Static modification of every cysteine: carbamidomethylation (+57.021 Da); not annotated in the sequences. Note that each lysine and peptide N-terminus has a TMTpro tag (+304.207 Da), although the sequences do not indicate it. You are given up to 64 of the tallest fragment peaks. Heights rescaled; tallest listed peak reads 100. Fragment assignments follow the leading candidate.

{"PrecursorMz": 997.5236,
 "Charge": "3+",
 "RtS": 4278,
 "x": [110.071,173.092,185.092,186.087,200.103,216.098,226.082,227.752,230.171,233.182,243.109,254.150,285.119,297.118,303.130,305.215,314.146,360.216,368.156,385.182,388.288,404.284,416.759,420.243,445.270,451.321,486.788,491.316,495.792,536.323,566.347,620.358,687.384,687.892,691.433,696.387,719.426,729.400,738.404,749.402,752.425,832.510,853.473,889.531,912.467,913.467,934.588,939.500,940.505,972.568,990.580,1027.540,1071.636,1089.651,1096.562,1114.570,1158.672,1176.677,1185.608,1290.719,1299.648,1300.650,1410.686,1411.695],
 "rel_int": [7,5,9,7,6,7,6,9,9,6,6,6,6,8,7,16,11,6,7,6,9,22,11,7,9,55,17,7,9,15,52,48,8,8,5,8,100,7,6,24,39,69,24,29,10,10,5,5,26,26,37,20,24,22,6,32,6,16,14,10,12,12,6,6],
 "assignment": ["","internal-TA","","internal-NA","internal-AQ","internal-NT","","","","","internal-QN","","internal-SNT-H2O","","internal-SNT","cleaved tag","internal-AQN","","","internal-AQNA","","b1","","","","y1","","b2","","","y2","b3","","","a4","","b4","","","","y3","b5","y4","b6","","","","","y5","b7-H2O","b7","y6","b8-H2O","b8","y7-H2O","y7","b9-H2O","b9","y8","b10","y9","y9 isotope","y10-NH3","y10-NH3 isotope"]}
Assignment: VSEVIGTVSNTTAQNASSSTWDK (confident)
Calculated mass: 2989.5490 Da; Explained intensity: 77%; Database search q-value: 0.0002; From protein: Rho GTPase-activating protein 32 (ARHGAP32, A7KAX9); Organism: Homo sapiens; Neutral mass: 2989.549 Da; Order not shown by the fragments: T11-Q14

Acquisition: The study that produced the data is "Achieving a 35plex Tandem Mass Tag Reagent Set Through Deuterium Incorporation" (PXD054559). The biological material was derived from Homo sapiens. The study extends TMTpro isobaric tagging to a 35-plex set by adding deuterium-containing reporter variants, normalising non-deuterated and deuterated channels as separate sub-plexes joined by a bridge channel. The approach was applied to compare protein expression between human cell lines and to a cysteine chemoproteomics experiment for compounds binding Pin1 cysteine-113. The digesting enzyme was trypsin. Precursor fragmentation: HCD.